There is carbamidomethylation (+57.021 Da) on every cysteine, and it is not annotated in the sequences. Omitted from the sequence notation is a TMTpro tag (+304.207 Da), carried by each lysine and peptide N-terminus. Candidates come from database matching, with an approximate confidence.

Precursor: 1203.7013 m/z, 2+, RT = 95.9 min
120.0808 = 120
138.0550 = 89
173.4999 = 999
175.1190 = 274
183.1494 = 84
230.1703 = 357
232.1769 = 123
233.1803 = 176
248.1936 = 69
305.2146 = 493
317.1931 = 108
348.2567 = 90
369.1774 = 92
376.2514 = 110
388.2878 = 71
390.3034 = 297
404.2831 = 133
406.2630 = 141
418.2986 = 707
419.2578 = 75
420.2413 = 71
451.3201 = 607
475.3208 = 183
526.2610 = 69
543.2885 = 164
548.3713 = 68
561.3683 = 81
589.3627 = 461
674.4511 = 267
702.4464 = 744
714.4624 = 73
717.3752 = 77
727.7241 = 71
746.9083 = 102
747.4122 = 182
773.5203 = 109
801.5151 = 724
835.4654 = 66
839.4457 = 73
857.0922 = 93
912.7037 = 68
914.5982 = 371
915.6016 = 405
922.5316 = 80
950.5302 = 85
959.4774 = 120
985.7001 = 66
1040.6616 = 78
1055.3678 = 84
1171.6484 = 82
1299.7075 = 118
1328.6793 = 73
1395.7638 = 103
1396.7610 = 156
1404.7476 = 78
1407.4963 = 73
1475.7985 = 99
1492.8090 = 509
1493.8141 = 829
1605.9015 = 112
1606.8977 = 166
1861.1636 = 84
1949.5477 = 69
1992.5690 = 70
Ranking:
  IGNLVLPPGASLGSGLIPEAAR	good
Elemental formula: C102[13C]7H185N27[15N]2O31; Monoisotopic mass: 2405.3967 Da; Intensity explained: 60%; Cleavages seen: 10 of 21; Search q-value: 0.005; From protein: FGGY carbohydrate kinase domain-containing protein (Fggy, F1LSP9); Residues: 254-275; Protein's organism: Rattus norvegicus; Order taken from the database: P8-I17, P18-E19
Peak identities: 175.1190 y1+ | 305.2146 whole tag | 317.1931 y3+ | 369.1774 int(PEAA) | 390.3034 a1+ | 418.2986 b1+ | 475.3208 b2+ | 526.2610 y5-NH3+ | 543.2885 y5+ | 561.3683 a3+ | 589.3627 b3+ | 674.4511 a4+ | 702.4464 b4+ | 746.9083 y16++ | 747.4122 y16++ isotope | 773.5203 a5+ | 801.5151 b5+ | 914.5982 b6+ | 915.6016 b6+ isotope | 1395.7638 y15+ | 1396.7610 y15+ isotope | 1492.8090 y16+ | 1493.8141 y16+ isotope | 1605.9015 y17+ | 1606.8977 y17+ isotope

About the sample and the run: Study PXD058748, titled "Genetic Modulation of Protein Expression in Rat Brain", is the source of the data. Sampled organism(s): Rattus norvegicus. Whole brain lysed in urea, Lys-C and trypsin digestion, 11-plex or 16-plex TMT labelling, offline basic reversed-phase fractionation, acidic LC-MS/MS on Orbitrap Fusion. Sample details: material: whole brain. The protease here was trypsin. Recorded with HCD fragmentation (instrument: Orbitrap Fusion).